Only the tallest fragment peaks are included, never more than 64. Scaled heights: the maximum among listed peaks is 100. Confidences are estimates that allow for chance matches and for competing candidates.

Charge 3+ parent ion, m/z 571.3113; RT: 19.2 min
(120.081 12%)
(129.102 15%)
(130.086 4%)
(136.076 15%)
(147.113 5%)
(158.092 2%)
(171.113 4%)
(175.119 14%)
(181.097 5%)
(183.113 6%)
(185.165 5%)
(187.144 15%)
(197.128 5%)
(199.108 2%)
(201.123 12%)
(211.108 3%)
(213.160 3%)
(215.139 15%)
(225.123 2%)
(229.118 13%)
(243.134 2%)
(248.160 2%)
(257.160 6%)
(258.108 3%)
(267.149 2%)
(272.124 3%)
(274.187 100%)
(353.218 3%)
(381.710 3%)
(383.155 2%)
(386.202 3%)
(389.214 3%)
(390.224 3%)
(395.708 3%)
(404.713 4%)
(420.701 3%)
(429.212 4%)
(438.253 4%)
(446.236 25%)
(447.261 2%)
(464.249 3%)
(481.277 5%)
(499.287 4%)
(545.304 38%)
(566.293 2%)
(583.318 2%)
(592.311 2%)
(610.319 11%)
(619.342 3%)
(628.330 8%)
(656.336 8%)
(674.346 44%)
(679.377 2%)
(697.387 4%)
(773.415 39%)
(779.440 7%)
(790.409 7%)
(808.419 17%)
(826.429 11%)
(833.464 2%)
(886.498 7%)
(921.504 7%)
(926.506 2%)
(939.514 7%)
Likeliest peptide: ELKQEPTIVEVGDVR
Match confidence: almost certain
Alternative assignments: none found
Mods: none
Molecular formula: C74H126N20O26
Monoisotopic mass: 1710.9152 Da
Error: -1.8 ppm
Matched intensity: 76%
From protein: Phospho-2-dehydro-3-deoxyheptonate aldolase (Cthe_0880, A3DDT5)
Observed mass: 1710.912 Da
Labelled peaks:
(120.081 12%) "unassigned"
(129.102 15%) "unassigned"
(130.086 4%) "unassigned"
(136.076 15%) "unassigned"
(147.113 5%) "unassigned"
(158.092 2%) "y1-NH3"
(171.113 4%) "internal-PT-CO"
(175.119 14%) "y1"
(181.097 5%) "internal-PT-H2O"
(183.113 6%) "unassigned"
(185.165 5%) "internal-IV-CO"
(187.144 15%) "unassigned"
(197.128 5%) "unassigned"
(199.108 2%) "internal-PT"
(201.123 12%) "internal-VE-CO"
(211.108 3%) "internal-VE-H2O"
(213.160 3%) "internal-IV"
(215.139 15%) "a2"
(225.123 2%) "b2-H2O"
(229.118 13%) "internal-VE"
(243.134 2%) "b2"
(248.160 2%) "unassigned"
(257.160 6%) "y2-NH3"
(258.108 3%) "internal-QE"
(267.149 2%) "unassigned"
(272.124 3%) "internal-VGD"
(274.187 100%) "y2"
(353.218 3%) "b3-H2O"
(381.710 3%) "unassigned"
(383.155 2%) "unassigned"
(386.202 3%) "internal-KQE"
(389.214 3%) "y3"
(390.224 3%) "unassigned"
(395.708 3%) "unassigned"
(404.713 4%) "b7-H2O^2+"
(420.701 3%) "unassigned"
(429.212 4%) "y4-NH3"
(438.253 4%) "unassigned"
(446.236 25%) "y4"
(447.261 2%) "unassigned"
(464.249 3%) "unassigned"
(481.277 5%) "b4-H2O"
(499.287 4%) "b4"
(545.304 38%) "y5"
(566.293 2%) "unassigned"
(583.318 2%) "unassigned"
(592.311 2%) "unassigned"
(610.319 11%) "b5-H2O"
(619.342 3%) "unassigned"
(628.330 8%) "b5"
(656.336 8%) "y6-H2O"
(674.346 44%) "y6"
(679.377 2%) "unassigned"
(697.387 4%) "unassigned"
(773.415 39%) "y7"
(779.440 7%) "unassigned"
(790.409 7%) "unassigned"
(808.419 17%) "b7-H2O"
(826.429 11%) "b7"
(833.464 2%) "unassigned"
(886.498 7%) "y8"
(921.504 7%) "b8-H2O"
(926.506 2%) "unassigned"
(939.514 7%) "b8"

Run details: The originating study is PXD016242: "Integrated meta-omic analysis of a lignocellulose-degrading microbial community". Sample conditions: organism: SEM1b microbial consortium (Ruminiclostridium thermocellum, Coprothermobacter proteolyticus, Methanothermobacter thermautotrophicus and others); material: cells from culture; medium: spruce cellulose medium; time: 13 h. Digestion was done with trypsin. Recorded with HCD fragmentation (instrument: Q Exactive).